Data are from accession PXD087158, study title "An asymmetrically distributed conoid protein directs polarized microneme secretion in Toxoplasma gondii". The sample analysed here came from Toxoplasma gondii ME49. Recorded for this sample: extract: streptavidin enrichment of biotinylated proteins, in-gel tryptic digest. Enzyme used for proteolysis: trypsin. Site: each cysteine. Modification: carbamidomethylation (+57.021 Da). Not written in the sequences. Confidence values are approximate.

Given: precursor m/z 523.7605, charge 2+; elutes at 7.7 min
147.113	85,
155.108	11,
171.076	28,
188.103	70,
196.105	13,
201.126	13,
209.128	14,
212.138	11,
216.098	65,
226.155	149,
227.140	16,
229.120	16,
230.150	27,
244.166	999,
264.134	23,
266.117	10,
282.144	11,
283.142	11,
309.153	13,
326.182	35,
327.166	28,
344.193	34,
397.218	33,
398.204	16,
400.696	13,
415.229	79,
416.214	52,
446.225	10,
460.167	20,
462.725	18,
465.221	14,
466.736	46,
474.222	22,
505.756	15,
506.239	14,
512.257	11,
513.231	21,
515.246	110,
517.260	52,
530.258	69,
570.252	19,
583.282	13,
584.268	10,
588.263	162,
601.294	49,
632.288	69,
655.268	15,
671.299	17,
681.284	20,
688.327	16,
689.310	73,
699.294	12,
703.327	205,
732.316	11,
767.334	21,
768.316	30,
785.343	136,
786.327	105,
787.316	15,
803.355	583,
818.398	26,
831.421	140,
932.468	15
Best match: NTKADASDPK (firm)
Monoisotopic mass: 1045.5040 Da; Bonds covered: 9 of 9; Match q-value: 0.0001; Measured neutral mass: 1045.506 Da; Residues whose order the peaks leave open: none
Interpreted peaks: 147.113 y1, 244.166 y2, 446.225 y4, 517.260 y5, 632.288 y6, 703.327 y7, 831.421 y8, 416.214 y8^2+, 932.468 y9, 466.736 y9^2+, 216.098 b2, 344.193 b3, 415.229 b4, 530.258 b5, 601.294 b6, 688.327 b7, 803.355 b8, 226.155 y2-H2O, 227.140 y2-NH3, 326.182 b3-H2O, 327.166 b3-NH3, 397.218 b4-H2O, 398.204 b4-NH3, 513.231 b5-NH3, 583.282 b6-H2O, 584.268 b6-NH3, 671.299 b7-NH3, 785.343 b8-H2O, 786.327 b8-NH3, 188.103 a2, 515.246 precursor-NH3^2+, 212.138 internal-TK-H2O, 230.150 internal-TK